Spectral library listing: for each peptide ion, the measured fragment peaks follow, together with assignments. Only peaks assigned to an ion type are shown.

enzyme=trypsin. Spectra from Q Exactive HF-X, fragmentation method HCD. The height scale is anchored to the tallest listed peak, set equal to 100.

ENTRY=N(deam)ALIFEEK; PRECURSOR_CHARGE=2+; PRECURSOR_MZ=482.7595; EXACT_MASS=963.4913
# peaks
(120.082, 78) imm F
(129.104, 23) y1-H2O
(130.088, 13) y1-NH3
(147.115, 32) y1
(159.079, 86) a2
(187.073, 55) b2
(199.183, 37) LI-CO internal
(227.178, 16) LI internal
(233.168, 9) IF-CO internal
(249.125, 5) FE-CO internal
(258.148, 25) y2-H2O
(261.163, 8) IF internal
(272.163, 8) a3
(276.159, 32) y2
(277.121, 17) FE internal
(300.159, 32) b3
(387.192, 19) y3-H2O
(390.206, 7) IFE internal
(405.205, 16) y3
(519.250, 6) IFEE internal
(552.273, 100) y4
(665.359, 72) y5
(778.442, 45) y6
ID confidence: 98%

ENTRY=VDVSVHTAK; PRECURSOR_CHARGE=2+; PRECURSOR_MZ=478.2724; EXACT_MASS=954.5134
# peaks
(110.073, 40) imm H
(129.104, 71) y1-H2O
(130.088, 24) y1-NH3
(147.115, 41) y1
(187.110, 80) a2
(215.106, 89) b2
(218.153, 45) y2
(319.201, 21) y3
(371.223, 27) y7²⁺
(428.734, 19) y8²⁺
(456.261, 30) y4
(555.331, 21) y5
(642.365, 100) y6
(741.435, 66) y7
(856.463, 78) y8
ID confidence: 99%